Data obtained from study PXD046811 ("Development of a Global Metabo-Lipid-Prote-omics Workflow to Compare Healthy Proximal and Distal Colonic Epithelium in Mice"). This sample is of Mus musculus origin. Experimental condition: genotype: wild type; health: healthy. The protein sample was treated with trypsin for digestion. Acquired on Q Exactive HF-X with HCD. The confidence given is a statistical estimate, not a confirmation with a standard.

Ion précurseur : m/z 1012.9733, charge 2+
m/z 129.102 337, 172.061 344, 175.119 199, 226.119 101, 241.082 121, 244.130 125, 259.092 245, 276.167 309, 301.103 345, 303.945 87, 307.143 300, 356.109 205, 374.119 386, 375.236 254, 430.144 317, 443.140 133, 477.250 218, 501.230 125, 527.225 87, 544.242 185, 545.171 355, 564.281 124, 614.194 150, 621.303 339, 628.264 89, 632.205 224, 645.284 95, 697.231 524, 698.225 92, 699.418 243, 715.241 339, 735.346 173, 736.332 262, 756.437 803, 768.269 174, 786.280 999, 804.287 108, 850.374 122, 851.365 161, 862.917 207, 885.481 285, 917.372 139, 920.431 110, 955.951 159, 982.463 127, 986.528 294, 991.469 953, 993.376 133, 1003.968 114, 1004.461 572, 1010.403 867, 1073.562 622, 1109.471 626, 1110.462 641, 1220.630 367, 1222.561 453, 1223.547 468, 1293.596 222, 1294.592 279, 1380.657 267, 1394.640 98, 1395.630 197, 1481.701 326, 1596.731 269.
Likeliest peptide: no peptide assigned
Precursor neutral mass: 2023.932 Da